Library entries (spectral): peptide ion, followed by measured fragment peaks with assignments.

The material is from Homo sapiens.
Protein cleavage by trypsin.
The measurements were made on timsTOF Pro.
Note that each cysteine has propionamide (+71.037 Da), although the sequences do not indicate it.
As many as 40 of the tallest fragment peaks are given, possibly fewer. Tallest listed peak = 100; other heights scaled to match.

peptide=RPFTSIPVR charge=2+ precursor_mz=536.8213
354.215	38 <y3-NH3>
355.212	10
479.748	15
506.794	9
507.295	29
507.796	31
514.806	13
527.815	45 <prec-H2O++>
528.303	97 <prec-NH3++>
528.807	100 <prec-NH3++ isotope>
566.296	11
571.294	12 <b5-H2O>
571.356	10 <y5>
572.285	10 <b5-NH3>
589.308	19 <b5>
616.294	17
636.421	18
657.371	20
672.400	25 <y6>
674.403	61 <a6>
680.337	25
702.393	72 <b6>
715.366	11
732.371	10
746.404	46
774.409	16
818.400	12
819.478	30 <y7>
829.386	18
843.398	16
853.491	17
854.491	18
861.433	13
870.519	45 <a8>
872.515	15
898.514	39 <b8>
900.511	12
916.523	85 <y8>
1013.578	15
1014.580	17
Match probability: 0.99

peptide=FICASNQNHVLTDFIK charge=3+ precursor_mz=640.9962
233.166	18 <a2>
330.182	7
333.131	7
407.266	6 <y3>
435.206	6 <b3>
513.177	20
520.247	9
522.293	7 <y4>
554.277	8 <y14+++>
554.609	11 <y14+++ isotope>
592.635	7
598.823	6 <y10-H2O++>
602.352	16
623.339	23 <y5>
627.781	9
628.284	14
632.245	8
652.275	6
660.245	40
708.369	35 <y12++>
736.423	19 <y6>
743.883	40 <y13++>
758.351	9
770.888	14
791.289	12
822.393	23 <b14-H2O++>
826.324	8
829.477	29
830.906	100 <y14++>
835.486	12 <y7>
873.421	7
887.950	8
897.399	6
920.327	16
925.387	8
933.440	9
1003.517	10
1010.466	9
1038.477	6
1086.586	11 <y9>
Match probability: 0.99

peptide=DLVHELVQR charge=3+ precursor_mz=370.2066
250.096	4
267.615	5
268.141	9
302.175	3
317.671	4
319.197	4
332.211	7
335.126	5
354.218	5
357.248	3
358.247	4
364.201	3 <prec-H2O+++>
368.199	4
373.211	5
373.709	5
380.198	8
380.212	3
382.217	3 <y6-H2O++>
385.220	6 <y3-NH3>
391.220	12 <y6++>
400.129	5
402.246	10 <y3>
404.214	6
423.735	4
441.266	7
449.179	4
465.243	4 <b4>
479.260	6 <internal LVHE>
515.329	37 <y4>
525.311	4
535.271	4
559.251	8
569.259	5
589.310	3
594.290	28 <b5>
627.354	7 <y5-NH3>
644.376	100 <y5>
654.359	8
764.399	6 <y6-NH3>
781.435	12 <y6>
Match probability: 0.98